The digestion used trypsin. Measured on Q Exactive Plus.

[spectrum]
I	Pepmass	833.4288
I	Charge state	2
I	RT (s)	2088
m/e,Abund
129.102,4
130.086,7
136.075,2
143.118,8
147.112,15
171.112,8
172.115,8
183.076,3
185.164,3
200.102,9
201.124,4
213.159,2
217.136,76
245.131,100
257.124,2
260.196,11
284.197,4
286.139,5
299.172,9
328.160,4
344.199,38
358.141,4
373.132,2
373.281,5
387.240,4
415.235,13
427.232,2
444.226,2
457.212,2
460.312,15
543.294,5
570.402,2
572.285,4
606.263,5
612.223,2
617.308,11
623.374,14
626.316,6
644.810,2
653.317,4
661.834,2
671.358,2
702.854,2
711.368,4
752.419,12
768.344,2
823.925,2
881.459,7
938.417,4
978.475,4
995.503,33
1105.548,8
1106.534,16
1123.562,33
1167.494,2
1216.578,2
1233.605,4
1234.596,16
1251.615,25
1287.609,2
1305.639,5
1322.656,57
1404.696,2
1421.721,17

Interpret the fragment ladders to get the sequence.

Precursor m/z 833.4288, charge 2+, neutral mass 1664.843 Da.

y series, C-terminal end first, starting from the mass of water plus a proton (19.018):
y1 147.112: +128.094 = K
y2 260.196: +113.084 = L/I
y3 373.281: +113.085 = L/I
y4 460.312: +87.031 = S
y5 623.374: +163.062 = Y
y6 752.419: +129.045 = E
y7 881.459: +129.040 = E
y8 995.503: +114.044 = N
y9 1123.562: +128.059 = Q
y10 1251.615: +128.053 = Q
y11 1322.656: +71.041 = A
y12 1421.721: +99.065 = V
Spacing between the final y ion and MH+: 244.13 = a gap that may be F + P, or L/I + M (this step gives no order)

b ions in order from the N-terminus, measured from a proton (1.007):
b2 245.131: +244.124 = a gap that may be F + P, or L/I + M (this step gives no order)
b3 344.199: +99.068 = V
b4 415.235: +71.036 = A
b5 543.294: +128.059 = Q
b6 671.358: +128.064 = Q

Partial sequence: (244.124 Da)VAQQNEEYSLLK. L is written for L/I.

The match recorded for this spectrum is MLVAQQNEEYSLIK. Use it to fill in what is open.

ML accounts for the 244.124 gap (calc. 244.125).
Peptide mass: 1664.844 Da (calculated).

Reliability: very strong
Explained peaks: 245.131 -> b2; 217.136 -> a2; 1322.656 -> y11; 344.199 -> b3; 1123.562 -> y9; 995.503 -> y8; 1251.615 -> y10; 1421.721 -> y12; 1106.534 -> y9-NH3; 1234.596 -> y10-NH3; 460.312 -> y4; 147.112 -> y1; 623.374 -> y5; 415.235 -> b4; 752.419 -> y6; 617.308 -> y10-H2O 2+; 260.196 -> y2; 299.172 -> int(VAQ); 200.102 -> int(AQ); 143.118 -> int(VA-CO); 1105.548 -> y9-H2O; 171.112 -> int(VA); 881.459 -> y7; 130.086 -> y1-NH3; 626.316 -> y10 2+; 1305.639 -> y11-NH3; 373.281 -> y3; 543.294 -> b5; 1233.605 -> y10-H2O; 653.317 -> y11-NH3 2+; 387.240 -> a4; 129.102 -> y1-H2O; 201.124 -> int(SL); 328.160 -> int(AQQ); 978.475 -> y8-NH3; 711.368 -> y12 2+; 284.197 -> int(LVA); 185.164 -> int(LV-CO); 213.159 -> int(LV); 427.232 -> int(VAQQ); 1404.696 -> y12-NH3; 257.124 -> int(QQ); 661.834 -> y11 2+; 136.075 -> immonium Y; 671.358 -> b6; 702.854 -> y12-NH3 2+; 373.132 -> int(NEE)